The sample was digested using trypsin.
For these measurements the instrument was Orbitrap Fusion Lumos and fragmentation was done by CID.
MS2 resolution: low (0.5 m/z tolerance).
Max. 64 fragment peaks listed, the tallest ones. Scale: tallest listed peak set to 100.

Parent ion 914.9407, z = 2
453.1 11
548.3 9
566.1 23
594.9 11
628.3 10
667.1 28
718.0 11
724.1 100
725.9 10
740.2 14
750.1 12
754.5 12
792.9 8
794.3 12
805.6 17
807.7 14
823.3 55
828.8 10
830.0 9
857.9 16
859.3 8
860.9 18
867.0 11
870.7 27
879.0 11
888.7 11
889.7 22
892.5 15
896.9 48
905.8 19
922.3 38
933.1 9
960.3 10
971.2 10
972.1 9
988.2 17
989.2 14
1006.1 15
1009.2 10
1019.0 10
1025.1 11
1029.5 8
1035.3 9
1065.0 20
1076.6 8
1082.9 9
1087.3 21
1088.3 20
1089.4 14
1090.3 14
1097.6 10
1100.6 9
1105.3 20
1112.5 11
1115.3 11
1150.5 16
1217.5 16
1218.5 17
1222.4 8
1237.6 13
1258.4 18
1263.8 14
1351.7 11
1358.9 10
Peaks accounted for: 453.1 [y3 +FMR], 566.1 [y4 +L], 667.1 [y5 +T], 724.1 [y6 +G], 823.3 [y7 +V], 922.3 [y8 +V], 1035.3 [y9 +I], 1150.5 [y10 +D], 740.2 [y13 2+ +QNS], 1105.3 [b10], 988.2 [b9-H2O], 1087.3 [b10-H2O], 905.8 [prec-H2O 2+]
Best candidate: SMMQNSDIVVGTLFMR [very high, 99%]
Modifications: none; Molecular formula: C77H129N21O24S3; Calculated mass: 1827.8681 Da; Precursor error: -0.7 ppm; Intensity explained: 36%; Bond coverage: 9 of 15; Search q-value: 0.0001; Stretches of unproven order: S1-M3, Q4-S6, F14-R16